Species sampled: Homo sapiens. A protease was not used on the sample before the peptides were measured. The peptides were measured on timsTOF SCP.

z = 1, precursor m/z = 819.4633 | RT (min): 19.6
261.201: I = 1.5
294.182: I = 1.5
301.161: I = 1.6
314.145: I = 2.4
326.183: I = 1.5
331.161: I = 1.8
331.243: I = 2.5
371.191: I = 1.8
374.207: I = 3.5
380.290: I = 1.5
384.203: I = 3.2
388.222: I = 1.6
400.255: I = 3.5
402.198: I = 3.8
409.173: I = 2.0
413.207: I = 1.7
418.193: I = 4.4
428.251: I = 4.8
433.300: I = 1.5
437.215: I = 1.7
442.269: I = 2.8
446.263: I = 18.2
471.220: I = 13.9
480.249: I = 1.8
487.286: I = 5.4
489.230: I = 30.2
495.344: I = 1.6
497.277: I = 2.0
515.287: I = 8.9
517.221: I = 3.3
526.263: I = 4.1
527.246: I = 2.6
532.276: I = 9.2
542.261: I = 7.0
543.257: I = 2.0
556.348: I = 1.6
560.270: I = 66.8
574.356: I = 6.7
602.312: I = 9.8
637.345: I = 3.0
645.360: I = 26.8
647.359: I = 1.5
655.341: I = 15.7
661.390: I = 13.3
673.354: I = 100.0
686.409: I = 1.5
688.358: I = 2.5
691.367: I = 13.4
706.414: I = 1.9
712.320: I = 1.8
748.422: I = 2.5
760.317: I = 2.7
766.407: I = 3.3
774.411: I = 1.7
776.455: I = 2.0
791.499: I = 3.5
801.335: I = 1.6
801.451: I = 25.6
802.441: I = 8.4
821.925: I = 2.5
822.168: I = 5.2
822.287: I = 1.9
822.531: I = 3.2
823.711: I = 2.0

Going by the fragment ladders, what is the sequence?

Since the precursor at m/z 819.4633 has charge 1+, its neutral mass is 818.456 Da.

y ladder, read from the C-terminal end, beginning with water plus a proton (19.018):
y 446.263: +427.245 = an unread stretch
y 574.356: +128.093 = K
y 661.390: +87.034 = S
y 748.422: +87.032 = S
Step from the last y ion to MH+: 71.04 = A

b ladder, read from the N-terminal end, beginning with a proton (1.007):
b 374.207: +373.200 = an unread stretch
b 489.230: +115.023 = D
b 560.270: +71.040 = A
b 673.354: +113.084 = L/I
From: last b ion; to: whole peptide (MH+ - H2O); difference: 128.10 = K

The spectrum is assigned to ASSKDAIK, calculated mass 818.450 Da. Telling L from I takes more than these masses.

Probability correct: 0.99
Peak labels: 331.161 (int. SKD), 374.207 (b4), 402.198 (int. SKDA), 418.193 (int. SSKD), 428.251 (y4-H2O), 446.263 (y4), 471.220 (b5-H2O), 489.230 (b5), 532.276 (a6), 542.261 (b6-H2O), 543.257 (b6-H2O+i), 556.348 (y5-H2O), 560.270 (b6), 574.356 (y5), 645.360 (a7), 655.341 (b7-H2O), 661.390 (y6), 673.354 (b7), 748.422 (y7), 801.451 (parent-H2O), 802.441 (parent-NH3)